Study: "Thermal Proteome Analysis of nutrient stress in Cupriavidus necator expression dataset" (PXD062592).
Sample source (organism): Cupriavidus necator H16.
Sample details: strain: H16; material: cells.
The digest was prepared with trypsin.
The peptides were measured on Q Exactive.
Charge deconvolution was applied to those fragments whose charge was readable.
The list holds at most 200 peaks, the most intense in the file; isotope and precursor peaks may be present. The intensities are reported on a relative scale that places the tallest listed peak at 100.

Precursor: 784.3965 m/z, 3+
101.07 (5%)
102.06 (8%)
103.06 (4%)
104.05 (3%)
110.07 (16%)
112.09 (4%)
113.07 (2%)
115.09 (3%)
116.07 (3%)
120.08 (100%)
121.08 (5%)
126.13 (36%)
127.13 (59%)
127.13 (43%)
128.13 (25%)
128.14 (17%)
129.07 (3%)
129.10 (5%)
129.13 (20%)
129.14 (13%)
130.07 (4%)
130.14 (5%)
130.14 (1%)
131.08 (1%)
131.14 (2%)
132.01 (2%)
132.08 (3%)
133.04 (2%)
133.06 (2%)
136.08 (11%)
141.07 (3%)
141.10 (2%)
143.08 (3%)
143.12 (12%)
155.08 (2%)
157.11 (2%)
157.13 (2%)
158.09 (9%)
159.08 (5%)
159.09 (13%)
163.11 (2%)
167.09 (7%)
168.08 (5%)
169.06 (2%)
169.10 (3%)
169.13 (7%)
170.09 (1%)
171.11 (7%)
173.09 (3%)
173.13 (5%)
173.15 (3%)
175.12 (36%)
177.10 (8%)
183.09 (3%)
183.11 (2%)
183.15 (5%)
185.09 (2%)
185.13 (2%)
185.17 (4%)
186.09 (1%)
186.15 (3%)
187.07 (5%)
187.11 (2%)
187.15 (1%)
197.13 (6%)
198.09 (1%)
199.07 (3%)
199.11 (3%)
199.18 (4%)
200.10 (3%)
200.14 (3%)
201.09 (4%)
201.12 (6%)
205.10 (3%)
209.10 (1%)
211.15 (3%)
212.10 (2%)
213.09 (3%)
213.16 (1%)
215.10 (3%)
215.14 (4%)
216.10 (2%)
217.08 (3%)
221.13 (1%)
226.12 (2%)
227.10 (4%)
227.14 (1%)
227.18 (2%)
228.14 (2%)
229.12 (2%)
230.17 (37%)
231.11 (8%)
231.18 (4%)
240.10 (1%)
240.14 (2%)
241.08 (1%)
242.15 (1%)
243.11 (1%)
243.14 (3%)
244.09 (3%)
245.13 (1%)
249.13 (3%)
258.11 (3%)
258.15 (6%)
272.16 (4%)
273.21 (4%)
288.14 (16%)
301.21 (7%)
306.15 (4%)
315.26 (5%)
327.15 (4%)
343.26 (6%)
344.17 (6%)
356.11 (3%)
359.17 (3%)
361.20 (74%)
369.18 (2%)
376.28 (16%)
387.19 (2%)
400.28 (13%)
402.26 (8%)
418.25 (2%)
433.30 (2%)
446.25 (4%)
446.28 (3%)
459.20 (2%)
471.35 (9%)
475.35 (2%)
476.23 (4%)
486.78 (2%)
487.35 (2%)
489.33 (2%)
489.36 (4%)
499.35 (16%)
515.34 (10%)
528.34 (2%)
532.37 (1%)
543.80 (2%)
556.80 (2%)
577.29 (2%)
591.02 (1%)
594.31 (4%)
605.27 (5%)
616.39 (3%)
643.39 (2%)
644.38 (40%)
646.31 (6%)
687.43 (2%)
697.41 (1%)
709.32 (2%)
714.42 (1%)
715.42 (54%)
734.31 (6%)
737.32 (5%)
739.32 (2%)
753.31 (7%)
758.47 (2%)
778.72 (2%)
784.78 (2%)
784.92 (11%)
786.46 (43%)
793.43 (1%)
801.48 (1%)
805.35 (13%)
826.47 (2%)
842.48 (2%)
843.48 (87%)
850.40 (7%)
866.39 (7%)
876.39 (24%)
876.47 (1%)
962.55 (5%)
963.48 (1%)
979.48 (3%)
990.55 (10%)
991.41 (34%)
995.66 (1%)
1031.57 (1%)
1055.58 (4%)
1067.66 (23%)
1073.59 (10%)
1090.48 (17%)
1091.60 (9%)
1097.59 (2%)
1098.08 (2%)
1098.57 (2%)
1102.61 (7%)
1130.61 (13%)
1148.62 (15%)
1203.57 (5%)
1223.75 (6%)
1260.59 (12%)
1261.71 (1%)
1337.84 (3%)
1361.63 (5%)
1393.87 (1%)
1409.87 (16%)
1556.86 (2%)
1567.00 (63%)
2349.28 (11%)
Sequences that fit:
#1 (tmt)-ATLEAAGFTGLVDAAEEDWR [0.99]
PTMs: a TMT 6/10/11-plex tag on the N-terminus
Molecular formula: C101[13C]4H160N25[15N]O35
Monoisotopic mass: 2350.1644 Da
Explained intensity: 69%
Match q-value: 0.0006
From protein: Gamma-glutamyl phosphate reductase (proA, Q0K710)
Protein positions: 300-319
Measured neutral mass: 2350.168 Da
Explained peaks:
101.07	int(AG-CO)
102.06	imm(E)
112.09	imm(R-NH3)
115.09	int(AA-CO)
120.08	imm(F)
121.08	imm(F) 13C
126.13	reporter
127.13	reporter
127.13	reporter
128.13	reporter
128.14	reporter
129.07	int(AG)
129.13	reporter
129.14	reporter
130.14	reporter
130.14	reporter
131.08	int(TG-CO)
131.14	reporter
141.07	int(TG-H2O)
143.08	int(AA)
143.12	int(GL-CO)
157.11	y1-H2O
158.09	y1-NH3
159.08	int(TG)
159.09	imm(W)
171.11	int(GL)
173.09	int(EA-CO)
175.12	y1
177.10	int(GF-CO)
185.17	int(LV-CO)
187.07	int(DA)
187.11	int(VD-CO)
187.15	int(TL-CO)
197.13	int(TL-H2O)
200.10	int(AAG)
201.09	int(EA)
205.10	int(GF)
213.16	int(LV)
215.10	int(VD)
215.14	int(TL)
221.13	int(FT-CO)
230.17	cleaved tag
231.11	int(FT-H2O)
231.18	cleaved tag 13C
243.14	int(LE)
249.13	int(FT)
258.11	int(DAA)
272.16	int(TGL)
273.21	a1
288.14	int(GFT-H2O)
301.21	b1
306.15	int(GFT)
344.17	y2-NH3
361.20	y2
402.26	b2
459.20	y3-NH3
476.23	y3
487.35	a3
515.34	b3
605.27	y4
616.39	a4
644.38	b4
687.43	a5
697.41	b5-H2O
715.42	b5
734.31	y5
758.47	a6
778.72	p-NH3³⁺
786.46	b6
805.35	y6
843.48	b7
876.39	y7
962.55	a8
990.55	b8
991.41	y8
1073.59	b9-H2O
1090.48	y9
1091.60	b9
1130.61	b10-H2O
1148.62	b10
1203.57	y10
1260.59	y11
1261.71	b11
1361.63	y12